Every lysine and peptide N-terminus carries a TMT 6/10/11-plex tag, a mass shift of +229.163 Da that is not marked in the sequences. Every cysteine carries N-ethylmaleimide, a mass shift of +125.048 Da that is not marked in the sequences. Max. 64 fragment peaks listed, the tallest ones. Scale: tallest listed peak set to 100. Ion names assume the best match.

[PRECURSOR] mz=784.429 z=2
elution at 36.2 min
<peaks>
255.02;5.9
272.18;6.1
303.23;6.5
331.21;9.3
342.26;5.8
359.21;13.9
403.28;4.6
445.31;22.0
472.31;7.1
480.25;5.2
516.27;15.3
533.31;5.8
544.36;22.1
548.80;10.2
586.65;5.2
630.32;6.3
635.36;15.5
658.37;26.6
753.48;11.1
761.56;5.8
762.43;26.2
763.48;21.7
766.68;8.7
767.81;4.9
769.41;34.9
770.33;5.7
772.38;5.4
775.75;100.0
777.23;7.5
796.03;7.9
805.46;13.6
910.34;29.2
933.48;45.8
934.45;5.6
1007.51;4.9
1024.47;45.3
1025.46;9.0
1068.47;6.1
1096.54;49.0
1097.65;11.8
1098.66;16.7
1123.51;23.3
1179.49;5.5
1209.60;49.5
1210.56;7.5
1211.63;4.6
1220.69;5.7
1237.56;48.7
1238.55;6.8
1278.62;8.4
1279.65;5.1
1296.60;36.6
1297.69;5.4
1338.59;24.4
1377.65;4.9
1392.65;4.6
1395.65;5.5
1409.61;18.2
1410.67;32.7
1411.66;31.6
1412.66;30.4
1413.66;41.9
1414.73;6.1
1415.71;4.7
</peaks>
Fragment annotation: 272.18 = y2, 359.21 = y3, 472.31 = y4, 635.36 = y5, 910.34 = y7, 1024.47 = y8, 1123.51 = y9, 1237.56 = y10, 331.21 = b1, 445.31 = b2, 544.36 = b3, 658.37 = b4, 805.46 = b5, 933.48 = b6, 1096.54 = b7, 1209.60 = b8, 1296.60 = b9, 342.26 = y3-17, 1007.51 = y8-17, 1220.69 = y10-17, 1278.62 = b9-18, 303.23 = a1, 516.27 = a3, 630.32 = a4, 1068.47 = a7, 775.75 = precursor-18^2+, 934.45 = b6 13C, 1025.46 = y8 13C, 1097.65 = b7 13C, 1210.56 = b8 13C, 1238.55 = y10 13C, 1297.69 = b9 13C
Best match: TNVNFQYISPR
Certainty: 99%
Formula: C68[13C]4H111N18[15N]O20 | Intensity explained: 62% | Bonds covered: 9 of 10 | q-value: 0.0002 | Protein match: Glycerol-3-phosphate acyltransferase 3 (Gpat3, Q8C0N2)

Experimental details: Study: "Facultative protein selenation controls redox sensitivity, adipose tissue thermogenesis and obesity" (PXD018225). Taxon: Mus musculus. The digesting enzyme was trypsin. How were the spectra acquired? On LTQ Orbitrap Velos, using CID. Expect fragment mass errors of up to 0.5 m/z.